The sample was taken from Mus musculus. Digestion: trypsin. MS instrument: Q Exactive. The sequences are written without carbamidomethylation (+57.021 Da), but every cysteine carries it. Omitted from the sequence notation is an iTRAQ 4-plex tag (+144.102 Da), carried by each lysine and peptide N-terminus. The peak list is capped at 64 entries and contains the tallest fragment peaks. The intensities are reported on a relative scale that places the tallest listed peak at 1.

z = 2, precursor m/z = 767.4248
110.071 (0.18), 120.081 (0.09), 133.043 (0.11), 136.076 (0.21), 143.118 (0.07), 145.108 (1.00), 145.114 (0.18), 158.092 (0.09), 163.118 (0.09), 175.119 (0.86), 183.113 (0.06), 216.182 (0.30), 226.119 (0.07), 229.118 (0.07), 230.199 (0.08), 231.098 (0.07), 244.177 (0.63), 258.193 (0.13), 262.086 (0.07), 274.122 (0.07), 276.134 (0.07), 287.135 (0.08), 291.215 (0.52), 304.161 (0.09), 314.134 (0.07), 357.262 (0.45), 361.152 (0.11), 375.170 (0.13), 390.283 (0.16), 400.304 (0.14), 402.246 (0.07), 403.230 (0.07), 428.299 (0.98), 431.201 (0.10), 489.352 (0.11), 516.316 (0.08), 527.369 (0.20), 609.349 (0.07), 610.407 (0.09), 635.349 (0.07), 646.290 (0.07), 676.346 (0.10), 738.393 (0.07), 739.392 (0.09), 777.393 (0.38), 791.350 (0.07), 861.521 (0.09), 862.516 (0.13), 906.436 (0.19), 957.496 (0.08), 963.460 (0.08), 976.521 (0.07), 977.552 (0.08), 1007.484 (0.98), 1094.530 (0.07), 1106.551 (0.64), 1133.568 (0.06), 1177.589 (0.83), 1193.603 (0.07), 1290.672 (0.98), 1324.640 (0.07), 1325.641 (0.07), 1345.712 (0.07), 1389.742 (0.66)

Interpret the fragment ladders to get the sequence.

Precursor m/z = 767.4248, charge = 2+, neutral mass = 1532.835 Da.

y series read C-terminus first; origin at water plus a proton (19.018):
y1 175.119: +156.101 = R
y2 304.161: +129.042 = E
y3 403.230: +99.069 = V
y4 516.316: +113.086 = L/I
y5 676.346: +160.030 = C(+57.02)
y6 777.393: +101.047 = T
y7 906.436: +129.043 = E
y8 1007.484: +101.048 = T
y9 1106.551: +99.067 = V
y10 1177.589: +71.038 = A
y11 1290.672: +113.083 = L/I
Gap between the last y ion and the whole peptide (MH+): 243.17 = V with the terminal +144.10

Starting from a proton (1.007), the b series reads from the N-terminus:
b1 244.177: +243.170 = V with the terminal +144.10
b2 357.262: +113.085 = L/I
b3 428.299: +71.037 = A
b4 527.369: +99.070 = V

It matches VLAVTETCLVER, which is 1532.835 Da by calculation. The masses do not tell L from I, so that choice is not read from the ladders.

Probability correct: 0.99
Interpreted peaks:
m/z 133.043: imm C(cam)
m/z 145.108: cleaved tag
m/z 158.092: y1-17
m/z 175.119: y1
m/z 216.182: a1
m/z 229.118: internal VE
m/z 231.098: internal TE
m/z 244.177: b1
m/z 262.086: internal TC
m/z 274.122: internal CL
m/z 287.135: y2-17
m/z 304.161: y2
m/z 357.262: b2
m/z 375.170: internal TCL
m/z 400.304: a3
m/z 403.230: y3
m/z 428.299: b3
m/z 516.316: y4
m/z 527.369: b4
m/z 610.407: b5-18
m/z 676.346: y5
m/z 777.393: y6
m/z 906.436: y7
m/z 1007.484: y8
m/z 1106.551: y9
m/z 1177.589: y10
m/z 1290.672: y11